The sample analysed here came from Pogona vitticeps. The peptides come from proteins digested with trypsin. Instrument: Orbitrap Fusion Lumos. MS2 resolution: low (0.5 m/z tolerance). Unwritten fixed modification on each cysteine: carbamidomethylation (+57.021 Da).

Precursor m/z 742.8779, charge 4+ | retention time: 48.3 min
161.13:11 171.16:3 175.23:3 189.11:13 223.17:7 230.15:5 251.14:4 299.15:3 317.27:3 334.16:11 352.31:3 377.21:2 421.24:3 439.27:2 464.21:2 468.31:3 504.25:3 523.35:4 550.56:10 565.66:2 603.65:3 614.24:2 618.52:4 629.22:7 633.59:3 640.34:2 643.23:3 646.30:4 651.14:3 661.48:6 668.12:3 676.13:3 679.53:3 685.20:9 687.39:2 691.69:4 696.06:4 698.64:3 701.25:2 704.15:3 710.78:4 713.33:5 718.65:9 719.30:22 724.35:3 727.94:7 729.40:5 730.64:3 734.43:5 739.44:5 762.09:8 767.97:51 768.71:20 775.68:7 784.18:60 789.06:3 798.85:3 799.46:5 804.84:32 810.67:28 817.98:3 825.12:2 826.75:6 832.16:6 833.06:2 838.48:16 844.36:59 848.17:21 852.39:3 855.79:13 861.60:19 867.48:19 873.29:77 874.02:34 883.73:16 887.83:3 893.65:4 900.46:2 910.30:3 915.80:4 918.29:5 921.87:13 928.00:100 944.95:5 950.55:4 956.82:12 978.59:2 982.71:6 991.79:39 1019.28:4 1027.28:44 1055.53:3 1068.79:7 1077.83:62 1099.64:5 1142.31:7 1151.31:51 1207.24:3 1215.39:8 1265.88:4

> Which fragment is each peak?
161.13 a2, 175.23 y1, 189.11 b2, 334.16 b3-H2O, 439.27 b4, 468.31 y3, 550.56 y8++, 685.20 y18+++, 767.97 y20+++, 784.18 y13++, 810.67 y21+++, 844.36 y22+++, 848.17 y14++, 867.48 y23-H2O+++ or y23-NH3+++, 873.29 y23+++, 883.73 y15++, 921.87 y24-H2O+++ or y24-NH3+++, 956.82 y25+++, 991.79 y17++, 1027.28 y18++, 1077.83 y19++, 1099.64 y8, 1151.31 y20++

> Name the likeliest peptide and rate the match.
TSYSTQFTAESAKPALADNKFLEHRR [firm, 99%]